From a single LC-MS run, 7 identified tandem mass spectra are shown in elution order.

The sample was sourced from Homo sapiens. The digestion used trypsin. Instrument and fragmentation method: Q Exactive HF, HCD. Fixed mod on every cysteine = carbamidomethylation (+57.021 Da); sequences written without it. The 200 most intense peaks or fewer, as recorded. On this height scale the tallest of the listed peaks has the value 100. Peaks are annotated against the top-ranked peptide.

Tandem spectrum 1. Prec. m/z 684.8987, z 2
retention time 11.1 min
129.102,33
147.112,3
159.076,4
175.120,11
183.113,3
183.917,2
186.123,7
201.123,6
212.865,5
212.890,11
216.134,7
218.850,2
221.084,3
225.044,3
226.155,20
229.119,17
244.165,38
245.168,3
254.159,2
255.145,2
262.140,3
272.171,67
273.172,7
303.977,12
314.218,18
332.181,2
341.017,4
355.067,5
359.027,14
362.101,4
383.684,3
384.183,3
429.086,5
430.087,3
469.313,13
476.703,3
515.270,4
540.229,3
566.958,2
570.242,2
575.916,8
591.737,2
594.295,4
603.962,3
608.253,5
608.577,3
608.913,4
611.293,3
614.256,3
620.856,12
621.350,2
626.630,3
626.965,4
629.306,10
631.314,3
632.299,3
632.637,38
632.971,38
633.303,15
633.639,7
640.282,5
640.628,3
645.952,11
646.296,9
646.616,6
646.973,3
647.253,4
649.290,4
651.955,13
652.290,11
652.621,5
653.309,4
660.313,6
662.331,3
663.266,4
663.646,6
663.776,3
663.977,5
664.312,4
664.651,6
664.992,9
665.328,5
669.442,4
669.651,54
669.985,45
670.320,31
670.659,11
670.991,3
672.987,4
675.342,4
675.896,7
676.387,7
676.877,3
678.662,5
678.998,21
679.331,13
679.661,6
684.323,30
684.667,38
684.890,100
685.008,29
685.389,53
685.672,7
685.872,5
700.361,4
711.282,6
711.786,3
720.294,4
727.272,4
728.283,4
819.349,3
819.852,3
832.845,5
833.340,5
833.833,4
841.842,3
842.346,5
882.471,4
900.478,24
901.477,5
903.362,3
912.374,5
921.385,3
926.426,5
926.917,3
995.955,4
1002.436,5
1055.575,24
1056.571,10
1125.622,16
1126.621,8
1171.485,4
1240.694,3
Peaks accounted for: 147.112: y1; 244.165: y2; 469.313: y4; 1055.575: y10; 1240.694: y12; 186.123: b2; 314.218: b3; 700.361: b7; 900.478: b9; 1125.622: b11; 129.102: y1-H2O; 226.155: y2-H2O; 882.471: b9-H2O; 675.896: precursor-H2O^2; 676.387: precursor-NH3^2; 245.168: y2+i; 901.477: b9+i; 1056.571: y10+i; 1126.621: b11+i
Top candidate: KGKPSSDTVPKPK
Certainty: 99%
Modifications: none
Chemical formula: C60H105N17O19
Monoisotopic mass: 1367.7773 Da
Intensity explained: 19%
Species: Homo sapiens
Observed mass: 1367.783 Da

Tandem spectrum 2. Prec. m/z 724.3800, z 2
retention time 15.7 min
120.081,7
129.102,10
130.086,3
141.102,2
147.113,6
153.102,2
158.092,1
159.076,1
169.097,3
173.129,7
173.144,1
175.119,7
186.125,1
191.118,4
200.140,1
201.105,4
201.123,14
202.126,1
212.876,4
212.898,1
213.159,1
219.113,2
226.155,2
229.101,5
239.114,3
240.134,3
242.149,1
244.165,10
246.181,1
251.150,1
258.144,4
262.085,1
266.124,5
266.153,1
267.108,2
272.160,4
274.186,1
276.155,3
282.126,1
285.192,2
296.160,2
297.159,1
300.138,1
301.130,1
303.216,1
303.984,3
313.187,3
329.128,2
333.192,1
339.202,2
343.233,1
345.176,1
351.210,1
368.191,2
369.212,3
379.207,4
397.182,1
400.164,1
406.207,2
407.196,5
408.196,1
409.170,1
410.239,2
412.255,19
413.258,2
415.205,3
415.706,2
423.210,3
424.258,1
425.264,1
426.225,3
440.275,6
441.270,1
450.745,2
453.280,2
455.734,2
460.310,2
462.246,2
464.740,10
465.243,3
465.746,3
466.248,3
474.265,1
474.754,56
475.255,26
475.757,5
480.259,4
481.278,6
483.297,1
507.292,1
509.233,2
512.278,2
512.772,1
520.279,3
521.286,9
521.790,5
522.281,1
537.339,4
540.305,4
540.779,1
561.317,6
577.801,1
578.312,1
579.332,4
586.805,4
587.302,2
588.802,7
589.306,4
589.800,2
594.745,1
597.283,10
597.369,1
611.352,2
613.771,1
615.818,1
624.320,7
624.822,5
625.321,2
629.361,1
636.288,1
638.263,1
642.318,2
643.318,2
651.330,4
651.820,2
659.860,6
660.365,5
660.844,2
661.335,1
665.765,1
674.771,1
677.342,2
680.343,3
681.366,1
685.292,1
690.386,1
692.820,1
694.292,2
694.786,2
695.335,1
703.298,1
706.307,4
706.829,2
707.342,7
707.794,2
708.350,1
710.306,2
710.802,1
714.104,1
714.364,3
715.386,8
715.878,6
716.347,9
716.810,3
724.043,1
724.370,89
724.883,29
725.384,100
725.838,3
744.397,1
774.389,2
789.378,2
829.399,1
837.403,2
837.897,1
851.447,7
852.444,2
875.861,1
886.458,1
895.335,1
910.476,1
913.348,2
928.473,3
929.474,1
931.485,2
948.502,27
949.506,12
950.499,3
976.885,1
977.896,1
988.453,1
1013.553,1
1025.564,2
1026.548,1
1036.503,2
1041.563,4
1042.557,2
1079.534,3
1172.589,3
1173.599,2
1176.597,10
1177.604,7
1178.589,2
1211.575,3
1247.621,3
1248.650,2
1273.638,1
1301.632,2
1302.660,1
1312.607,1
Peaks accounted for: 147.113: y1; 276.155: y2; 407.196: y3; 520.279: y4; 690.386: y6; 1025.564: y9; 659.860: y11^2; 267.108: b2; 423.210: b3; 829.399: b7; 415.205: b7^2; 928.473: b8; 464.740: b8^2; 1041.563: b9; 521.286: b9^2; 1172.589: b10; 586.805: b10^2; 1301.632: b11; 651.330: b11^2; 129.102: y1-H2O; 130.086: y1-NH3; 258.144: y2-H2O; 406.207: b7-H2O^2; 910.476: b8-H2O; 455.734: b8-H2O^2; 512.278: b9-H2O^2; 512.772: b9-NH3^2; 577.801: b10-H2O^2; 642.318: b11-H2O^2; 239.114: a2; 715.878: precursor-NH3^2; 408.196: y3+i; 415.706: b7^2+i; 465.243: b8^2+i; 465.746: b8^2+2i; 466.248: b8^2+3i; 521.790: b9^2+i; 587.302: b10^2+i; 660.365: y11^2+i; 929.474: b8+i; 1042.557: b9+i; 1173.599: b10+i
Top candidate: EHRPHTAVLMEK
Certainty: 90%
Modifications: none
Chemical formula: C62H102N20O18S
Monoisotopic mass: 1446.7402 Da
Intensity explained: 16%
Species: Homo sapiens
Observed mass: 1446.745 Da
Likely co-fragmented peptide: TVAPMPPAQDHKR, 2+, precursor 724.38. Ions: 175.119: y1; 201.123: b2; 272.160: b3; 303.216: y2; 369.212: b4; 440.275: y3; 851.447: y7; 948.502: y8; 1079.534: y9; 1176.597: y10; 1273.638: b12

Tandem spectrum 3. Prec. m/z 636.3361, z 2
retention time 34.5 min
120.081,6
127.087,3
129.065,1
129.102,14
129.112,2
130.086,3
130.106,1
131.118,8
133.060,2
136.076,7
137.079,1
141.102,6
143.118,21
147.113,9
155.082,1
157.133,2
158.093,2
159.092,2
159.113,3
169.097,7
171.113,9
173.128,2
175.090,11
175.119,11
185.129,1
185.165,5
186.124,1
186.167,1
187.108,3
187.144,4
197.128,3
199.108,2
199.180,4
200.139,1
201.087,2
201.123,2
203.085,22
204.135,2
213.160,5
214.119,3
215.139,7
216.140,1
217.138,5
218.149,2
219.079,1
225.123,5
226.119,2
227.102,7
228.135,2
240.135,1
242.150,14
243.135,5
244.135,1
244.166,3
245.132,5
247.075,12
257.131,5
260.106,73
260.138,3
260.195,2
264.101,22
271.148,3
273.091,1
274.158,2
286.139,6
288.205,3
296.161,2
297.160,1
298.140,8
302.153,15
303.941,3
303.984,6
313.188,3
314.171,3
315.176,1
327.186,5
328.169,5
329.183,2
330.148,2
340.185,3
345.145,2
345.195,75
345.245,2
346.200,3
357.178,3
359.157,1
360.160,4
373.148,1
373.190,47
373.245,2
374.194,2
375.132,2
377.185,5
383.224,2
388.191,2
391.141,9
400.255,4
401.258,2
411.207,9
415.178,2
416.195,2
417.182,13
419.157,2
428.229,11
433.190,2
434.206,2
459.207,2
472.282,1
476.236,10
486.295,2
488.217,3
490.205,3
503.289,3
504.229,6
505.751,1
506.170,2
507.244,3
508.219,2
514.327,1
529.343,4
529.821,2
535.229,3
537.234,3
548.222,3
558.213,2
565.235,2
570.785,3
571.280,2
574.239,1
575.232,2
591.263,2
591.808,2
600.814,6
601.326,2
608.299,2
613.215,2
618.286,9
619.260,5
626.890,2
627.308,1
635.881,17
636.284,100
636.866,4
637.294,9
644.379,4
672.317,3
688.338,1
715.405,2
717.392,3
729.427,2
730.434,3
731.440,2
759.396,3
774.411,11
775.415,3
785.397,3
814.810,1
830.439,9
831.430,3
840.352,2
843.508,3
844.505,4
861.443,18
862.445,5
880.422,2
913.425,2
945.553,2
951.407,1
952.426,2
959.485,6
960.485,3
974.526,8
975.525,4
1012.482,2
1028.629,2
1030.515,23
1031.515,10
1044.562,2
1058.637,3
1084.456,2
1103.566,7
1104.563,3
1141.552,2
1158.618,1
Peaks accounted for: 175.119: y1; 288.205: y2; 529.343: y4; 644.379: y5; 759.396: y6; 830.439: y7; 959.485: y8; 1030.515: y9; 242.150: b2; 313.188: b3; 158.093: y1-NH3; 314.171: y5-NH3^2; 507.244: y9-NH3^2; 1141.552: y10-NH3; 570.785: y10-H2O^2; 225.123: b2-NH3; 296.161: b3-NH3; 129.112: imm. R; 960.485: y8+i; 1031.515: y9+i
Top candidate: LQAEADDLQIR
Certainty: 90%
Modifications: none
Chemical formula: C53H90N16O20
Monoisotopic mass: 1270.6517 Da
Intensity explained: 11%
Species: Homo sapiens
Observed mass: 1270.658 Da

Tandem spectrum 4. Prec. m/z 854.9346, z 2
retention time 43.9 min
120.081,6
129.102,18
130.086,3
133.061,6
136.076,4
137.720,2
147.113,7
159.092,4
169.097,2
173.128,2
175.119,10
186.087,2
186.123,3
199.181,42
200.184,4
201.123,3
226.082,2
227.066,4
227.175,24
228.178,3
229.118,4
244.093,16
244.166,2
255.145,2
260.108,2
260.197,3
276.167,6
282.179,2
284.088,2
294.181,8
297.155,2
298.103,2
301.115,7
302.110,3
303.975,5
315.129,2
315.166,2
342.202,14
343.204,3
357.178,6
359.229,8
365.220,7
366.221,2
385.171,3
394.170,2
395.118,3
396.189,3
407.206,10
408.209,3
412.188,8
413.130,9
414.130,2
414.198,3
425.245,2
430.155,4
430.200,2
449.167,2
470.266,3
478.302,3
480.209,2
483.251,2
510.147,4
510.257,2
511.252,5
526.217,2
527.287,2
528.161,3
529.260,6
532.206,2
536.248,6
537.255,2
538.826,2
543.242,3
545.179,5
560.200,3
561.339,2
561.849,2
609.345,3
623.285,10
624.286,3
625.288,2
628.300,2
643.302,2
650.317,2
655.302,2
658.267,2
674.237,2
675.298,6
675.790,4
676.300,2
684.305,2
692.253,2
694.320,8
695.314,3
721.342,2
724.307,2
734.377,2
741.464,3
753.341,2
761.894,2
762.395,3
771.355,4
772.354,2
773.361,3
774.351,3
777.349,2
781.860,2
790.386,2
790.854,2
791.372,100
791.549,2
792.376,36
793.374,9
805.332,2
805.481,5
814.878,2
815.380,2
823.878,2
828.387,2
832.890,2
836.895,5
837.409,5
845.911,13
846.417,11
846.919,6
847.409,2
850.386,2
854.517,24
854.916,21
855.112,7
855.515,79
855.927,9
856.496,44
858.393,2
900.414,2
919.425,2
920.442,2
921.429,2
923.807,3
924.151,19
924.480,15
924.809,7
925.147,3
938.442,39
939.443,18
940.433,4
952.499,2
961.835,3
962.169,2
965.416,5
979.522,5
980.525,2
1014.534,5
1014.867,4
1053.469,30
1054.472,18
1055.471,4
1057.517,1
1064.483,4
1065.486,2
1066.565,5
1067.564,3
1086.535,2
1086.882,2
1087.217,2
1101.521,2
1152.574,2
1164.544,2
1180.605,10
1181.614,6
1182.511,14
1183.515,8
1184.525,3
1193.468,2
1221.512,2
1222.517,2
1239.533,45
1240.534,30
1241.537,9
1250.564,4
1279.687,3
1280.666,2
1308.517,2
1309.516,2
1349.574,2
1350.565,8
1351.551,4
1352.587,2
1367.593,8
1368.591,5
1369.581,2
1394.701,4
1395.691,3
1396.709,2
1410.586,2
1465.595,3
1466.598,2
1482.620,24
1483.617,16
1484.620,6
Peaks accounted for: 147.113: y1; 294.181: y2; 365.220: y3; 478.302: y4; 609.345: y5; 805.481: y7; 979.522: y9; 1066.565: y10; 1180.605: y11; 1279.687: y12; 1394.701: y13; 761.894: y14^2; 315.166: b3; 430.200: b4; 529.260: b5; 643.302: b6; 129.102: y1-H2O; 130.086: y1-NH3; 297.155: b3-H2O; 412.188: b4-H2O; 511.252: b5-H2O; 773.361: b15-NH3^2; 120.081: imm. F; 366.221: y3+i; 762.395: y14^2+i; 980.525: y9+i; 1067.564: y10+i; 1181.614: y11+i
Top candidate: EGKDVNSSSPVMLAFK
Certainty: 90%
Modifications: none
Chemical formula: C74H121N19O25S
Monoisotopic mass: 1707.8502 Da
Intensity explained: 10%
Species: Homo sapiens
Observed mass: 1707.855 Da
Likely co-fragmented peptide: ILDQGEDFPASEMTR, 2+, precursor 854.90. Ions: 175.119: y1; 227.175: b2; 276.167: y2; 342.202: b3; 407.206: y3; 527.287: b5; 536.248: y4; 623.285: y5; 694.320: y6; 771.355: b7; 791.372: y7; 938.442: y8; 1053.469: y9; 1182.511: y10; 1239.533: y11; 1367.593: y12; 1482.620: y13

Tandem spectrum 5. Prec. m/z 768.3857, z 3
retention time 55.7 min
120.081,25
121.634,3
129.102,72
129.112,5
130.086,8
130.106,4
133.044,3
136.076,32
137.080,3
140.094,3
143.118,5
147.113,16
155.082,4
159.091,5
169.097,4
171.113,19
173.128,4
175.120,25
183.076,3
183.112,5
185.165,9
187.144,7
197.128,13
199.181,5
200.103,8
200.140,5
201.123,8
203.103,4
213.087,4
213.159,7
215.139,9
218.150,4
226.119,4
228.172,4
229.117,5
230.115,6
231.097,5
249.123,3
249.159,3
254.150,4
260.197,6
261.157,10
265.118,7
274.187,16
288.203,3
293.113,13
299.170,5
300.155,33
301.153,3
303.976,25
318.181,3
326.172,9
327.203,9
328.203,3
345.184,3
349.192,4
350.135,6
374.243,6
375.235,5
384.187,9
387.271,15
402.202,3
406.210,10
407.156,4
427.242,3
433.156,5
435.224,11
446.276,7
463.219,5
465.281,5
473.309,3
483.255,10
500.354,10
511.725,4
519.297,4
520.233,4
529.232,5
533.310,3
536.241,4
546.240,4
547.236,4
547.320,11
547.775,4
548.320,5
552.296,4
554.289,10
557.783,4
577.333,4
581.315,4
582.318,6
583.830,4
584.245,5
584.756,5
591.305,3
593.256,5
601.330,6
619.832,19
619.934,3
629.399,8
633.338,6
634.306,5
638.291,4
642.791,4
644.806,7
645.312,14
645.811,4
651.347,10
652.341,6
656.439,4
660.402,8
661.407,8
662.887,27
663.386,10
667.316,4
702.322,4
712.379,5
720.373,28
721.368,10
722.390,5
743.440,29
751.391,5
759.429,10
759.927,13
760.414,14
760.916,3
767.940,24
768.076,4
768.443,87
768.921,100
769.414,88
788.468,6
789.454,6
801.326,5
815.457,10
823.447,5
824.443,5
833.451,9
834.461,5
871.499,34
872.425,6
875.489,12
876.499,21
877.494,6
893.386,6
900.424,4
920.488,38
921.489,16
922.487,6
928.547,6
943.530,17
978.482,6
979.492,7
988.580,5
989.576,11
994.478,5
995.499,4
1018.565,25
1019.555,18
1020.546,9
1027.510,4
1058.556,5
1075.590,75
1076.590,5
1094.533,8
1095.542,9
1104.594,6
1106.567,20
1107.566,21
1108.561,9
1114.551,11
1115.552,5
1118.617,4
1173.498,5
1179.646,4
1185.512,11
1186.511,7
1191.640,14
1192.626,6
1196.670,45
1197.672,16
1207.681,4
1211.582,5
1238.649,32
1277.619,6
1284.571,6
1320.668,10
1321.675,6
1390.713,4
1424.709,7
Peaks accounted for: 147.113: y1; 218.150: y2; 349.192: y3; 406.210: y4; 519.297: y5; 633.338: y6; 720.373: y7; 833.451: y8; 920.488: y9; 1019.555: y10; 1118.617: y11; 293.113: b2; 536.241: b4; 1185.512: b10; 593.256: b10^2; 1284.571: b11; 642.791: b11^2; 129.102: y1-H2O; 130.086: y1-NH3; 200.140: y2-H2O; 201.123: y2-NH3; 584.245: b10-H2O^2; 265.118: a2; 120.081: imm. F; 136.076: imm. Y; 130.106: y1-H2O+i; 137.080: imm. Y+i; 834.461: y8+i; 921.489: y9+i; 922.487: y9+2i; 1186.511: b10+i
Top candidate: YEKDQGSFTEVVSISNLGMAK
Certainty: 90%
Modifications: none
Chemical formula: C100H159N25O35S
Monoisotopic mass: 2302.1151 Da
Intensity explained: 19%
Species: Homo sapiens
Observed mass: 2302.135 Da

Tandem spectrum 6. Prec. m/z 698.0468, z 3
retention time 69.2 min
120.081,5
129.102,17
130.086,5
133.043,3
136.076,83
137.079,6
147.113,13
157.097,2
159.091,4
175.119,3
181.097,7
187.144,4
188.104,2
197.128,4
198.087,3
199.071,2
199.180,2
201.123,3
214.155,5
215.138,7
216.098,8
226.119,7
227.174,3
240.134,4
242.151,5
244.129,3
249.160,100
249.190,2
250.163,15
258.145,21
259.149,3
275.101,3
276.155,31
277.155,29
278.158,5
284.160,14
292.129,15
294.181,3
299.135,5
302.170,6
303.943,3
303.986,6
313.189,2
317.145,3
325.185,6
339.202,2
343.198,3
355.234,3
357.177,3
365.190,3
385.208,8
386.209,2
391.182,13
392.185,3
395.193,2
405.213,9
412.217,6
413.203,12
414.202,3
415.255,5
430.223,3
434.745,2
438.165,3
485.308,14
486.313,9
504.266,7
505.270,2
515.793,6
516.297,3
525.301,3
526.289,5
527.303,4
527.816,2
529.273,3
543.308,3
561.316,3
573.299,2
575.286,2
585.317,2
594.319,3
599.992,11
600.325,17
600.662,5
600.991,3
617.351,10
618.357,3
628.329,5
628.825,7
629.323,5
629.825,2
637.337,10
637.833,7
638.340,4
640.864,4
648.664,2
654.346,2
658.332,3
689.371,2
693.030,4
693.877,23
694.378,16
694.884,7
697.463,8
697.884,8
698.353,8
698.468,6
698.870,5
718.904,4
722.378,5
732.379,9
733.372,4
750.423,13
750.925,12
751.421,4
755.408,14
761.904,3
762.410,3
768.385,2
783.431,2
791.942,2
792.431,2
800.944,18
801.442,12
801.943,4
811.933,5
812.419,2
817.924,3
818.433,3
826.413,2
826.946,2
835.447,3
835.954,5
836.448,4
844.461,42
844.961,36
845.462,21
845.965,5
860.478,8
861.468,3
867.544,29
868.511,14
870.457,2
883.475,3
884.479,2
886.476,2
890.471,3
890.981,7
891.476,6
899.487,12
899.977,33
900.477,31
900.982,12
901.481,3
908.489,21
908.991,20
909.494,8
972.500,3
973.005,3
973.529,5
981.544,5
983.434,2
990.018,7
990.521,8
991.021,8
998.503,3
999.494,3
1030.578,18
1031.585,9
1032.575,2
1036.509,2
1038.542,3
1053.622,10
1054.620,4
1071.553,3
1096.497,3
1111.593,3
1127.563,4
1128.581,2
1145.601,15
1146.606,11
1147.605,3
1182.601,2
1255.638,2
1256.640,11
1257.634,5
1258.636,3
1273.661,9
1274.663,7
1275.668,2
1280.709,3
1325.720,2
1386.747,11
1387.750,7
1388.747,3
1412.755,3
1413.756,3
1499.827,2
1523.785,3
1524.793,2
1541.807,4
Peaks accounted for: 147.113: y1; 276.155: y2; 391.182: y3; 504.266: y4; 617.351: y5; 732.379: y6; 860.478: y7; 1030.578: y9; 515.793: y9^2; 1145.601: y10; 1273.661: y11; 637.337: y11^2; 1386.747: y12; 693.877: y12^2; 1499.827: y13; 750.423: y13^2; 800.944: y14^2; 844.461: y15^2; 908.489: y16^2; 990.018: y17^2; 277.155: b2; 405.213: b3; 129.102: y1-H2O; 130.086: y1-NH3; 258.145: y2-H2O; 600.325: y5-NH3; 1128.581: y10-NH3; 1256.640: y11-NH3; 628.329: y11-H2O^2; 628.825: y11-NH3^2; 791.942: y14-H2O^2; 792.431: y14-NH3^2; 835.447: y15-H2O^2; 835.954: y15-NH3^2; 899.487: y16-H2O^2; 575.286: b5-H2O; 899.977: b16-H2O^2; 249.160: a2; 187.144: internal-TL-CO; 188.104: internal-QS-CO; 197.128: internal-TL-H2O; 198.087: internal-QS-H2O; 199.180: internal-LL-CO; 214.155: internal-LQ-CO; 215.138: internal-TL; 216.098: internal-QS; 227.174: internal-LL; 242.151: internal-LQ; 244.129: internal-KD; 284.160: internal-STL-H2O; 292.129: internal-YQ; 299.135: internal-QST-H2O; 302.170: internal-STL; 317.145: internal-QST; 355.234: internal-LLQ; 357.177: internal-LQD; 415.255: internal-STLL; 136.076: imm. Y; 137.079: imm. Y+i; 250.163: a2+i; 259.149: y2-H2O+i; 278.158: b2+i; 392.185: y3+i; 505.270: y4+i; 516.297: y9^2+i; 618.357: y5+i; 629.323: y11-NH3^2+i; 629.825: y11-NH3^2+2i; 694.378: y12^2+i; 694.884: y12^2+2i; 750.925: y13^2+i; 751.421: y13^2+2i; 801.442: y14^2+i; 801.943: y14^2+2i; 836.448: y15-NH3^2+i; 844.961: y15^2+i; 845.462: y15^2+2i; 845.965: y15^2+3i; 900.477: b16-H2O^2+i; 900.982: b16-H2O^2+2i; 901.481: b16-H2O^2+3i; 908.991: y16^2+i; 909.494: y16^2+2i; 990.521: y17^2+i; 991.021: y17^2+2i; 1031.585: y9+i; 1146.606: y10+i; 1147.605: y10+2i; 1257.634: y11-NH3+i; 1258.636: y11-NH3+2i; 1274.663: y11+i; 1275.668: y11+2i; 1387.750: y12+i; 1388.747: y12+2i
Top candidate: LYQSTLLQDGLKDLLDEK
Certainty: 99%
Modifications: none
Chemical formula: C93H154N22O32
Monoisotopic mass: 2091.1100 Da
Intensity explained: 70%
Species: Homo sapiens
Observed mass: 2091.119 Da

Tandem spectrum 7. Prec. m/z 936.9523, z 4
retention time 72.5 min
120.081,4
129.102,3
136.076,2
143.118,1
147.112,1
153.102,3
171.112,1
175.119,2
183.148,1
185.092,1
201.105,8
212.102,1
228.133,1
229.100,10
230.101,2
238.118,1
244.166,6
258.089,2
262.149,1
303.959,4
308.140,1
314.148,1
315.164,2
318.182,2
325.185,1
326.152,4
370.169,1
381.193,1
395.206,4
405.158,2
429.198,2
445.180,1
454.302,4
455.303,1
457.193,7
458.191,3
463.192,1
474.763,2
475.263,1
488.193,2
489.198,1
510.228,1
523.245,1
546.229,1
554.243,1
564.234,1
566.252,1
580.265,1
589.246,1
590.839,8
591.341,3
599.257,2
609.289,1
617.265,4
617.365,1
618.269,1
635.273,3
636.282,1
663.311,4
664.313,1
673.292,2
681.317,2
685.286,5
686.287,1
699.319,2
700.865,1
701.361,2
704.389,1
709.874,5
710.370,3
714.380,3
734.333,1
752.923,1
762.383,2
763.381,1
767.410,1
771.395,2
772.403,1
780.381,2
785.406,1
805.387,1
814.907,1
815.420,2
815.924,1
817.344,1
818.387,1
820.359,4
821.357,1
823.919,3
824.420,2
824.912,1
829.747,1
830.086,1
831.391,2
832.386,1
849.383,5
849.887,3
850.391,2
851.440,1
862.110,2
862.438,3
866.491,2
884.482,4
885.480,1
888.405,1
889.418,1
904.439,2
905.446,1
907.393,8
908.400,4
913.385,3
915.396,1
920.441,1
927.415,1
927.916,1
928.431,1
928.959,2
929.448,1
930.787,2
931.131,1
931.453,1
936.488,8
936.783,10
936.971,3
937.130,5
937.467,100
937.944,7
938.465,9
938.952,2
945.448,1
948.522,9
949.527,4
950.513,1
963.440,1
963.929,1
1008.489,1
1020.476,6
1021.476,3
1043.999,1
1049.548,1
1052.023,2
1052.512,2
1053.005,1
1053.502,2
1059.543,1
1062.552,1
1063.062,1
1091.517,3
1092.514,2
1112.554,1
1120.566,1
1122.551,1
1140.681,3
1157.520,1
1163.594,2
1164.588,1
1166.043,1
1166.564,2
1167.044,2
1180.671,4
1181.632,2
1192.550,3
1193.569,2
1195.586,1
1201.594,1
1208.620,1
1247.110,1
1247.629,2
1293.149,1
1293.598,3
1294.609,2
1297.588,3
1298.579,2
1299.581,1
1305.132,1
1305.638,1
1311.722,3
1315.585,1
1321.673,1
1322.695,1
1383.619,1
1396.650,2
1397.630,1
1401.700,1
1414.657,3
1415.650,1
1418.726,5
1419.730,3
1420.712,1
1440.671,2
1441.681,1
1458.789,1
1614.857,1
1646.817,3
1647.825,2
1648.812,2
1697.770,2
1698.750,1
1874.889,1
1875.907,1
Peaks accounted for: 147.112: y1; 244.166: y2; 454.302: y4; 617.365: y5; 704.389: y6; 948.522: y8; 474.763: y8^2; 1049.548: y9; 1163.594: y10; 1321.673: y12; 1418.726: y13; 709.874: y13^2; 1646.817: y15; 823.919: y15^2; 1874.889: y17; 1052.023: y19^2; 1166.043: y21^2; 463.192: b6; 564.234: b7; 635.273: b8; 831.391: b10; 888.405: b11; 945.448: b12; 1157.520: b14; 1315.585: b16; 1414.657: b17; 129.102: y1-H2O; 1401.700: y13-NH3; 700.865: y13-H2O^2; 701.361: y13-NH3^2; 814.907: y15-H2O^2; 928.959: y17-H2O^2; 929.448: y17-NH3^2; 445.180: b6-H2O; 546.229: b7-H2O; 617.265: b8-H2O; 927.415: b12-H2O; 1297.588: b16-H2O; 1396.650: b17-H2O; 212.102: internal-GGP; 325.185: internal-APVG; 326.152: internal-PMP; 370.169: internal-PSAN; 457.193: internal-PMPM; 554.243: internal-PMPMP; 685.286: internal-PMPMPM; 120.081: imm. F; 136.076: imm. Y; 455.303: y4+i; 475.263: y8^2+i; 618.269: b8-H2O+i; 636.282: b8+i; 686.287: internal-PMPMPM+i; 710.370: y13^2+i; 824.420: y15^2+i; 949.527: y8+i; 1164.588: y10+i; 1415.650: b17+i; 1419.730: y13+i; 1647.825: y15+i; 1875.907: y17+i
Top candidate: GGSGGFTAPVGGPDGTVPMPMPMPMPSANTPFSYPLPK
Certainty: 90%
Modifications: none
Chemical formula: C168H254N40O49S4
Monoisotopic mass: 3743.7496 Da
Intensity explained: 26%
Species: Homo sapiens
Observed mass: 3743.780 Da